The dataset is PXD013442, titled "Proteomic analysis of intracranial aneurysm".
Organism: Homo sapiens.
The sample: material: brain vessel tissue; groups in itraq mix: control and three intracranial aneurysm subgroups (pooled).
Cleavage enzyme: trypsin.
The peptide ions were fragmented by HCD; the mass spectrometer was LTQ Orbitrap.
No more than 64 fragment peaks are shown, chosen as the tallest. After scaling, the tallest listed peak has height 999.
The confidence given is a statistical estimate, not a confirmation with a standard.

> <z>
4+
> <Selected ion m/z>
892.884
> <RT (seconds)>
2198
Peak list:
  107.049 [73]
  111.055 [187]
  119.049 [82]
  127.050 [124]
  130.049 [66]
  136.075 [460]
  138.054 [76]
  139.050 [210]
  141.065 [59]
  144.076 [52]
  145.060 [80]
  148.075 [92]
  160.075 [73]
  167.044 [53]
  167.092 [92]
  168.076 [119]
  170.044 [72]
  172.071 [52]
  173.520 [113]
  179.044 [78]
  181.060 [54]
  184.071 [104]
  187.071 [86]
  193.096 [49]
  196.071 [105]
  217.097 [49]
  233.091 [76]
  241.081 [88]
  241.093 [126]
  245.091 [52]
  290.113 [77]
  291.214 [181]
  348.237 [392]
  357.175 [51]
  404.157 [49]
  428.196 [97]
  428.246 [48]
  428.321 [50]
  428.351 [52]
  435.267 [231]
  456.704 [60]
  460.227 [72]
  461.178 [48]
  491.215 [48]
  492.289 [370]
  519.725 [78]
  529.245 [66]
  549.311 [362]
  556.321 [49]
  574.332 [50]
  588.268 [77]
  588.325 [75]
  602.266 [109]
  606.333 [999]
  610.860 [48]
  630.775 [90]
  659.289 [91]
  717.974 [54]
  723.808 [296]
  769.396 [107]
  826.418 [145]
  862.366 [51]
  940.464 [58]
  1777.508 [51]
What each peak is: 291.214 = y1+, 348.237 = y2+, 435.267 = y3+, 492.289 = y4+, 549.311 = y5+, 606.333 = y6+, 769.396 = y7+, 826.418 = y8+, 940.464 = y10+, 460.227 = b5+, 428.196 = b9++, 456.704 = b10++, 602.266 = b13++, 630.775 = b14++, 659.289 = b15++, 723.808 = b16++, 588.325 = y6-H2O+, 529.245 = b6-H2O+, 491.215 = b11-H2O++, 519.725 = b12-H2O++, 127.050 = GS-H2O internal, 145.060 = GS internal, 172.071 = GGG internal, 187.071 = GE internal, 136.075 = immonium Y
Call: (itraq4)-GGSGGSH(cam)GGGSGFGGESGGSYGGGEEASGSGGGYGGGSGK(itraq4) - very low, 35%
Measured neutral mass: 3567.507 Da